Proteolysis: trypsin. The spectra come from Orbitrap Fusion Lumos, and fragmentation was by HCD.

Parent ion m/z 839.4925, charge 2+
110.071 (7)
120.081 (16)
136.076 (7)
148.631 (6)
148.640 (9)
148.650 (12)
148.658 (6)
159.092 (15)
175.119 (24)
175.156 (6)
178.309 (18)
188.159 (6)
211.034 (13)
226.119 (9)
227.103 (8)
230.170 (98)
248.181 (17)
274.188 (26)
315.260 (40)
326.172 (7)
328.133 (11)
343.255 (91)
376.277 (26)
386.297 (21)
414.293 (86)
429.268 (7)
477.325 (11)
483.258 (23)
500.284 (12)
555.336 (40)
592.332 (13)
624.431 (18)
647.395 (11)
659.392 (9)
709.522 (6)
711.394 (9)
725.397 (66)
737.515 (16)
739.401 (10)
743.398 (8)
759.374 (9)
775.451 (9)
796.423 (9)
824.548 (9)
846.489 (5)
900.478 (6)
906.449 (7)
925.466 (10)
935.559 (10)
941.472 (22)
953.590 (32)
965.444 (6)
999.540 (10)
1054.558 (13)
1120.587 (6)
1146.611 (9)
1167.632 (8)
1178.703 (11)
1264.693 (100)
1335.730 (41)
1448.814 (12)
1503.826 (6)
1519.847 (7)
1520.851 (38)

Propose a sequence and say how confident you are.
(+229.16)-LAPLLSEPQPEVR
Estimated confidence: 0.99
Also possible: none found

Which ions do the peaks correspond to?
175.119 (y1), 226.119 (internal PQ), 227.103 (internal EP), 230.170 (tag ion), 274.188 (y2), 315.260 (a1), 326.172 (internal PEV), 343.255 (b1), 386.297 (a2), 414.293 (b2), 483.258 (y4-NH3), 500.284 (y4), 624.431 (b4), 709.522 (a5), 725.397 (y6), 737.515 (b5), 824.548 (b6), 941.472 (y8), 953.590 (b7), 1054.558 (y9), 1167.632 (y10), 1178.703 (b9), 1264.693 (y11), 1335.730 (y12)

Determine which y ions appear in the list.
y1, y2, y4, y6, y8, y9, y10, y11 and y12.

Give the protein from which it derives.
Regulatory-associated protein of TOR 1 (RAPTOR1, Q93YQ1), residues 643 to 655; the same sequence is also encoded elsewhere (other genes: 2).

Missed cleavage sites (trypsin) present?
There are none.